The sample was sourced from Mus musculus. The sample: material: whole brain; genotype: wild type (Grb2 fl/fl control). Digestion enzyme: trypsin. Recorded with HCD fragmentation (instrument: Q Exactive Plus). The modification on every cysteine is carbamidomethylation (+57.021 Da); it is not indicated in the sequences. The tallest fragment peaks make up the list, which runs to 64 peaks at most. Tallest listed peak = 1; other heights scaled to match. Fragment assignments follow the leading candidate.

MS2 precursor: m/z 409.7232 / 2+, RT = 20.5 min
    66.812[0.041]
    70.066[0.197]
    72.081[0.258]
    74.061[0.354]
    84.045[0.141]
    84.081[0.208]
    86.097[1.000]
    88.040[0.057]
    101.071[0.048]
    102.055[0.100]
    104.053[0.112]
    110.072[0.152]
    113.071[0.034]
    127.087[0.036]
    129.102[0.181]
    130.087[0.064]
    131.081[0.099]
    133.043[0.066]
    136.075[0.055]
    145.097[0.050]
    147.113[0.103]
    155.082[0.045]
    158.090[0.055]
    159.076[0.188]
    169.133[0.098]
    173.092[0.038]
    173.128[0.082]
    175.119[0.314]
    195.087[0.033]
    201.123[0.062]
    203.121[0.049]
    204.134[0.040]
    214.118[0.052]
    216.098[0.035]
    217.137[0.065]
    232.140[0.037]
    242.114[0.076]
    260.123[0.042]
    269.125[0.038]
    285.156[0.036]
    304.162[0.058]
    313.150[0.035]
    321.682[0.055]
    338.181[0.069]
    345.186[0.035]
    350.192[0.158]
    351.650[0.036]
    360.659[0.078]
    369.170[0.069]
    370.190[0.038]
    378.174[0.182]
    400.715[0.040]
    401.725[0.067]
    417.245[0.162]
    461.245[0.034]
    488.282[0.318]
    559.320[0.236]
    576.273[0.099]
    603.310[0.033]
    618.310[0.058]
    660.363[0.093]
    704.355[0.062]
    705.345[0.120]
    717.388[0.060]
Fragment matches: [(74.061, "a1"), (84.045, "imm E-H2O"), (86.097, "imm L/I"), (102.055, "imm E"), (131.081, "a2"), (145.097, "internal TA-CO"), (155.082, "internal TA-H2O"), (158.090, "y1-NH3"), (159.076, "b2"), (173.092, "internal TA"), (175.119, "y1"), (242.114, "b3-H2O"), (260.123, "b3"), (304.162, "y2"), (313.150, "b4-H2O"), (321.682, "y6-H2O 2+"), (350.192, "y7-H2O 2+"), (400.715, "parent-H2O 2+"), (417.245, "y3"), (488.282, "y4"), (559.320, "y5"), (660.363, "y6"), (717.388, "y7")]
Peptide: TGTAAIER, probability 99%
Monoisotopic mass: 817.4294 Da
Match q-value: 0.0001
Protein match: RELT-like protein 2 (Rell2, Q8BRJ3)
Residues: 214-221
Species: Mus musculus
Observed mass: 817.432 Da